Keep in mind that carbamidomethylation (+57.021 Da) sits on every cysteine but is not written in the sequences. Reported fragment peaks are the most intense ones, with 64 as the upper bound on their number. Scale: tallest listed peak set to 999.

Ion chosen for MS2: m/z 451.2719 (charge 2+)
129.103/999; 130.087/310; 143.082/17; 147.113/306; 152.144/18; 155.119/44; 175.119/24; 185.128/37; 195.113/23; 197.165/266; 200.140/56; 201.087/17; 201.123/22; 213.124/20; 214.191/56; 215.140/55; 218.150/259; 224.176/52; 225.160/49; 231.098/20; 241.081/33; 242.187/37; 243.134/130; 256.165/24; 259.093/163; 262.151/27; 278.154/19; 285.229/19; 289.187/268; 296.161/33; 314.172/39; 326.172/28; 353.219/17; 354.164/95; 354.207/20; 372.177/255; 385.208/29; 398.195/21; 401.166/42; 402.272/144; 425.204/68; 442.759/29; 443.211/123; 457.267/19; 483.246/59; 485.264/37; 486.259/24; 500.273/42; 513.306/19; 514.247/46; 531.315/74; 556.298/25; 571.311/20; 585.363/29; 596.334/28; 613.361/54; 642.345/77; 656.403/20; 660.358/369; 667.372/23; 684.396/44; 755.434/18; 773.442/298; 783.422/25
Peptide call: KIEEIAAK, 99%
Mods: none; Elemental formula: C40H72N10O13; Calculated mass: 900.5280 Da; Explained intensity: 84%; Cleavages seen: 7 of 7; Protein match: Complement C5 (C5, P01031); Protein positions: 682-689; Taxon: Homo sapiens; Measured neutral mass: 900.529 Da; Residues the ladder does not order: none
Annotated peaks:
129.103/999 [y1-H2O+]; 130.087/310 [y1-NH3+]; 143.082/17 [AA internal]; 147.113/306 [y1+]; 152.144/18 [?]; 155.119/44 [?]; 175.119/24 [?]; 185.128/37 [IA internal]; 195.113/23 [?]; 197.165/266 [?]; 200.140/56 [y2-H2O+]; 201.087/17 [?]; 201.123/22 [y2-NH3+]; 213.124/20 [?]; 214.191/56 [a2+]; 215.140/55 [IE-CO internal]; 218.150/259 [y2+]; 224.176/52 [b2-H2O+]; 225.160/49 [b2-NH3+]; 231.098/20 [EE-CO internal]; 241.081/33 [EE-H2O internal]; 242.187/37 [b2+]; 243.134/130 [IE internal]; 256.165/24 [IAA internal]; 259.093/163 [EE internal]; 262.151/27 [?]; 278.154/19 [?]; 285.229/19 [?]; 289.187/268 [y3+]; 296.161/33 [EIA-H2O internal]; 314.172/39 [EIA internal]; 326.172/28 [?]; 353.219/17 [b3-H2O+]; 354.164/95 [IEE-H2O internal]; 354.207/20 [b3-NH3+]; 372.177/255 [IEE internal]; 385.208/29 [EIAA internal]; 398.195/21 [?]; 401.166/42 [?]; 402.272/144 [y4+]; 425.204/68 [?]; 442.759/29 [parent-NH3++]; 443.211/123 [?]; 457.267/19 [?]; 483.246/59 [b4-NH3+]; 485.264/37 [IEEI internal]; 486.259/24 [?]; 500.273/42 [b4+]; 513.306/19 [y5-H2O+]; 514.247/46 [?]; 531.315/74 [y5+]; 556.298/25 [?]; 571.311/20 [?]; 585.363/29 [a5+]; 596.334/28 [b5-NH3+]; 613.361/54 [b5+]; 642.345/77 [y6-H2O+]; 656.403/20 [a6+]; 660.358/369 [y6+]; 667.372/23 [b6-NH3+]; 684.396/44 [b6+]; 755.434/18 [b7+]; 773.442/298 [y7+]; 783.422/25 [?]

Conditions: Taxonomy: Homo sapiens. Sample conditions: material: serum; clinical group: HLA-conferred type 1 diabetes risk; time: time of delivery. The digesting enzyme was trypsin. Acquisition: HCD on Q Exactive HF.